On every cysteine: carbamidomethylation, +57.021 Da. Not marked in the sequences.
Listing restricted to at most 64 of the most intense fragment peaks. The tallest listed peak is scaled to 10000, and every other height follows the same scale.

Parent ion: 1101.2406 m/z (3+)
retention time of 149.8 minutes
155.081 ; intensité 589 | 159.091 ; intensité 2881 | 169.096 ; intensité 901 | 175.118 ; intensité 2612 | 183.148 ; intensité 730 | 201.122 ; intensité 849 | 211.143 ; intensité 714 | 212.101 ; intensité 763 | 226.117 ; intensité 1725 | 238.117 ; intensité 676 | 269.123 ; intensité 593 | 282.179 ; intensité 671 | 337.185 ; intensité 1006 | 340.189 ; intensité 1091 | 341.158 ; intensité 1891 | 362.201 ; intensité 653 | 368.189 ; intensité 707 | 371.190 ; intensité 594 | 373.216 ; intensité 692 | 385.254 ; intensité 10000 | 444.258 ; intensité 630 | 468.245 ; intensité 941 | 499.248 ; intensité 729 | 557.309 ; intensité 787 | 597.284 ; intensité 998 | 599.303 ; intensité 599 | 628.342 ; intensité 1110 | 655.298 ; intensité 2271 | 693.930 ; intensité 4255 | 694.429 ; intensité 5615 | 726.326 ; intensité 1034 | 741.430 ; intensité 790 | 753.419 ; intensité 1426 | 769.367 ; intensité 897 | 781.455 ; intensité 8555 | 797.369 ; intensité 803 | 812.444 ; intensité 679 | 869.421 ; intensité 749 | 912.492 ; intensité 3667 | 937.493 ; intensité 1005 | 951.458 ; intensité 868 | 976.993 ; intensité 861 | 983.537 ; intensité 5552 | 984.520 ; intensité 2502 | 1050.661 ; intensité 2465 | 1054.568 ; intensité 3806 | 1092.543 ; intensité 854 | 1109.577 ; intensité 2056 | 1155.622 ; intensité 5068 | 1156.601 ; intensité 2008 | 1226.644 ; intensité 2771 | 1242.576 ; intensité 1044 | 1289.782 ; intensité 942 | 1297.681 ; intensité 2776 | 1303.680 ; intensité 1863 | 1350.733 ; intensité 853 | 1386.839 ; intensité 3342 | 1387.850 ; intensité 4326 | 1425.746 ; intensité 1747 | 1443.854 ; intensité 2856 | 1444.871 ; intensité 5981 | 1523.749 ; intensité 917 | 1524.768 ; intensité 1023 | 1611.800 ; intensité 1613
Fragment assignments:
m/z 175.118: y1
m/z 385.254: y3
m/z 781.455: y7
m/z 912.492: y8
m/z 983.537: y9
m/z 1054.568: y10
m/z 1155.622: y11
m/z 1226.644: y12
m/z 1297.681: y13
m/z 1425.746: y14
m/z 1611.800: y15
m/z 769.367: b7
m/z 1109.577: b10
m/z 1350.733: b13
m/z 155.081: b2-H2O
m/z 1092.543: b10-NH3
m/z 169.096: int(AP)
m/z 183.148: int(PL-CO)
m/z 211.143: int(PL)
m/z 226.117: int(GAP)
m/z 282.179: int(PAI)
m/z 341.158: int(PGW)
m/z 371.190: int(LEQ)
m/z 468.245: int(PLEQ)
m/z 597.284: int(PLEQE)
m/z 655.298: int(PGWWQ)
m/z 159.091: imm W
Top hit: ATPLEQELNLIGAPGWWQAATAAMPAIDPIR, probable
PTMs: none
Formula: C150H233N39O43S
Calculated monoisotopic mass: 3300.6965 Da
Precursor error: +1.0 ppm
Cleavages seen: 14 of 30
Protein match: Glycosyl transferase, group 2 family protein (SPO2649, Q5LQ47)
Location: 152-182
Neutral mass: 3300.700 Da
Residues the ladder does not order: A1-E7, L8-L10, I11-A13, P14-W16, P25-D28, P29-I30

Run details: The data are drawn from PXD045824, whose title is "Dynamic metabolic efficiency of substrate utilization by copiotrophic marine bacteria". Organisms in this study: Alteromonas macleodii and Ruegeria pomeroyi DSS-3. Conditions of this sample: strain: DSS-3; material: cells; medium: glucose + acetate. Proteins were proteolysed with trypsin. Acquisition was done on Orbitrap Fusion.